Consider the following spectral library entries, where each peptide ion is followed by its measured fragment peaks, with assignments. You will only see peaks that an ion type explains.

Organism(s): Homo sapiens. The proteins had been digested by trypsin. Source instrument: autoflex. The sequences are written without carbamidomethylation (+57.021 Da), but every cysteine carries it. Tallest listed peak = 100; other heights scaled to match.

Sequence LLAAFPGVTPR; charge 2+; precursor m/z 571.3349
227.17 3 b2
254.15 7 internal PGV
256.16 8 internal LAA
298.21 4 b3
341.25 5 a4
355.21 3 y3-H2O
369.25 7 b4
387.22 5 y7++
403.23 5 internal LAAF
529.31 9 y5
562.33 3 precursor-H2O++
608.34 4 y6-H2O
626.36 100 y6
756.41 4 y7-NH3
773.43 27 y7
844.47 19 y8
915.50 45 y9
Assignment confidence: high, 99%

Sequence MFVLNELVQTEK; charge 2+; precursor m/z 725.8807
279.11 51 b2
377.20 33 y3
378.18 36 b3
604.33 37 y5
605.32 14 b5
717.42 34 y6
828.45 15 y7-H2O
830.42 16 b7-NH3
846.46 17 y7
960.50 67 y8
1073.59 100 y9
1172.66 17 y10
Assignment confidence: high, 99%

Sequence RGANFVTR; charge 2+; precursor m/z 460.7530
382.18 12 b4-NH3
399.20 26 b4
452.24 100 precursor-NH3++
546.27 54 b5
617.35 25 a6
636.34 22 y5
645.34 34 b6
707.38 14 y6
746.39 48 b7
764.40 52 y7
Assignment confidence: high, 99%